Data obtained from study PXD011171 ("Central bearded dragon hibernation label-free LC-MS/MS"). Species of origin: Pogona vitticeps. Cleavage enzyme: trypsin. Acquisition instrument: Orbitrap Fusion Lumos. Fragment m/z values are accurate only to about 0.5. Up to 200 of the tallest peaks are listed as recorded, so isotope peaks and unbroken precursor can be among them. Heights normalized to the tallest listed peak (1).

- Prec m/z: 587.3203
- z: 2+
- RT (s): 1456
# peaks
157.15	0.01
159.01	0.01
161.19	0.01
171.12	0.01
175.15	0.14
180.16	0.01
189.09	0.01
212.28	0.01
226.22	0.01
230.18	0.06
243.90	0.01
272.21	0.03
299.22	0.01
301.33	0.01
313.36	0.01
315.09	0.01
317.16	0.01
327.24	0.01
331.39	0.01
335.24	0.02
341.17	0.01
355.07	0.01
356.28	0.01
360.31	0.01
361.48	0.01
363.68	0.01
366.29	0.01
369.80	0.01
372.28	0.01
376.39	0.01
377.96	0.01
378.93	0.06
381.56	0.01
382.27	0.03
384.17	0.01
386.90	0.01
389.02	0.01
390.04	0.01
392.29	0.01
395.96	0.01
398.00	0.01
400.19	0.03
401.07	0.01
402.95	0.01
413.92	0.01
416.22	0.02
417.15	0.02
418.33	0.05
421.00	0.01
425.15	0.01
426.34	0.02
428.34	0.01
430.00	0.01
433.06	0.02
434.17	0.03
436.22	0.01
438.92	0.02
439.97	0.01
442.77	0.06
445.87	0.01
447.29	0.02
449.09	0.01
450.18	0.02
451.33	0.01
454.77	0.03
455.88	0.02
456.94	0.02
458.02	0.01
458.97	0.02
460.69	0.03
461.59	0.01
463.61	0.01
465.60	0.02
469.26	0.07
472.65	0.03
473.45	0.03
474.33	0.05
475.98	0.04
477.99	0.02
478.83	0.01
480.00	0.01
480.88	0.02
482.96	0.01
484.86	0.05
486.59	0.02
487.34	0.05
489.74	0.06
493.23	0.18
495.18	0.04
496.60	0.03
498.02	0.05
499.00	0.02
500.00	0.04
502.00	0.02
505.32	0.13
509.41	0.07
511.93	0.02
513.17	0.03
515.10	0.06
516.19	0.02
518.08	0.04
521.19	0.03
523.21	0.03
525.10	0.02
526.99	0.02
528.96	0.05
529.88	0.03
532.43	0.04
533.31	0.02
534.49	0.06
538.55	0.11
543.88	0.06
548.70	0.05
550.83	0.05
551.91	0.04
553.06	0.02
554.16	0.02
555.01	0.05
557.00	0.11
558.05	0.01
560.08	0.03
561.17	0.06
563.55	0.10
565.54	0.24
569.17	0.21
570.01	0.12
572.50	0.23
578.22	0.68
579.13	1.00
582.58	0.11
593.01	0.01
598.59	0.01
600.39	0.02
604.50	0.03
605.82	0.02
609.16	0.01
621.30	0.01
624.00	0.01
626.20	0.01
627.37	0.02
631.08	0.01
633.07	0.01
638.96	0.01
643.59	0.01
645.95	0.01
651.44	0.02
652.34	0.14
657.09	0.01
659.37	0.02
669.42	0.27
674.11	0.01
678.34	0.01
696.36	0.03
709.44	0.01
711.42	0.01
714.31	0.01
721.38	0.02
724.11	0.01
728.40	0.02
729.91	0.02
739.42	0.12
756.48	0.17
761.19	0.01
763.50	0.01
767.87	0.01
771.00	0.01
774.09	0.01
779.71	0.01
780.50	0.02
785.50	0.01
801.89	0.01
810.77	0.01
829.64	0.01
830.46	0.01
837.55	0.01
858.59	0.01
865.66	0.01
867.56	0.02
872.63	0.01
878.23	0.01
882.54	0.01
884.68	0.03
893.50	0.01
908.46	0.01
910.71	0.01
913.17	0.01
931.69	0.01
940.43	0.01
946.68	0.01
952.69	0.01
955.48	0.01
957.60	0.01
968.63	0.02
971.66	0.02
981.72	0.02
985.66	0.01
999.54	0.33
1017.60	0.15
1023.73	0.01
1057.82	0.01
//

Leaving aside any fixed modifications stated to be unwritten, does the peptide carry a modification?
No modification to report.

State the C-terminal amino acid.
That is arginine (R).

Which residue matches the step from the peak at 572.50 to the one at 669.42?
Gap 96.92: proline (P), residue mass 97.05.

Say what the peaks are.
175.15,y(1)
272.21,b(3)-H2O
442.77,y(8)++
487.34,b(5)-H2O
493.23,y(9)++
505.32,b(5)
543.88,y(10)++
572.50,y(5)
578.22,precursor-H2O++
651.44,y(6)-H2O
652.34,y(6)-NH3
669.42,y(6)
739.42,b(8)-NH3 or y(7)-NH3
756.48,y(7) or b(8)
867.56,y(8)-NH3
968.63,y(9)-NH3
999.54,b(10)

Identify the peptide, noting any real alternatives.
STTKSPGPSRR, very strong, 99%

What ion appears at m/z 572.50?
The peak at m/z 572.50 comes from y(5), that is, the last 5 residues (GPSRR), charge 1+.

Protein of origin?
non-specific serine/threonine protein kinase (DCLK1, A0A6J0SWQ0), residues 294 to 304.

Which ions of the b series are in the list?
b5 and b10.